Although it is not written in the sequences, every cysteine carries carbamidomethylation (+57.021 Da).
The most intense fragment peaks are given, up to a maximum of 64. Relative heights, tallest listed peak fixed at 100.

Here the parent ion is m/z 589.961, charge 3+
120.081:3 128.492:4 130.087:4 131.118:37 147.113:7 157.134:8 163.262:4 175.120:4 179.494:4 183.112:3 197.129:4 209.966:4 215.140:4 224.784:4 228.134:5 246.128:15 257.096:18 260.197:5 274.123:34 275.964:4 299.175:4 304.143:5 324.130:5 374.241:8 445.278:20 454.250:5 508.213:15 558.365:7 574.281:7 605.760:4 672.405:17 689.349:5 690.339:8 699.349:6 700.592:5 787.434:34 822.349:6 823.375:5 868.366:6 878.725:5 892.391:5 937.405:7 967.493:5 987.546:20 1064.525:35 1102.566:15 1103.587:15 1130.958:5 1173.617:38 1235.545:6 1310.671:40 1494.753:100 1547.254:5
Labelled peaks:
147.11  y1 +K
260.20  y2 +I
374.24  y3 +N
445.28  y4 +A
558.37  y5 +L
672.41  y6 +N
787.43  y7 +N[+0.9840]
987.55  y9 +SL
1102.57  y10 +D
1173.62  y11 +A
1310.67  y12 +H
699.35  y13 2+ +S
1494.75  y14 +P
274.12  b2 +LC
868.37  b8
605.76  b11 2+ +LN[+0.9840]N
130.09  y1-NH3
690.34  y13-H2O 2+
246.13  a2
228.13  internal NL
324.13  internal HAD
508.21  internal PSHAD
Likeliest peptide: LCPSHADSLN[+0.9840]NLANIK
Reliability: good
Molecular formula: C74H122N22O26S
Calculated monoisotopic mass: 1766.8621 Da
Intensity explained: 64%
Backbone bonds with an ion: 14 of 15
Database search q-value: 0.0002
Precursor neutral mass: 1766.861 Da
Residues the ladder does not order: L1-C2

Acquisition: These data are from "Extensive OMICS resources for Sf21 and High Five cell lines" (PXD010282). Species listed for the study: Spodoptera frugiperda and Trichoplusia ni. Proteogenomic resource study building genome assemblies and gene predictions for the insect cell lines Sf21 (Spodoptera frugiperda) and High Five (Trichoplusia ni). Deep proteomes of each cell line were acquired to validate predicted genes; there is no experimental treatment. Sample conditions: strain: High Five; material: cells; extract: tryptic peptides, high pH reversed-phase prefractionated; method: MaxQuant Andromeda peak list, HCD FTMS. The digestion used trypsin. The software merged each recognised isotope cluster into one peak at charge 1.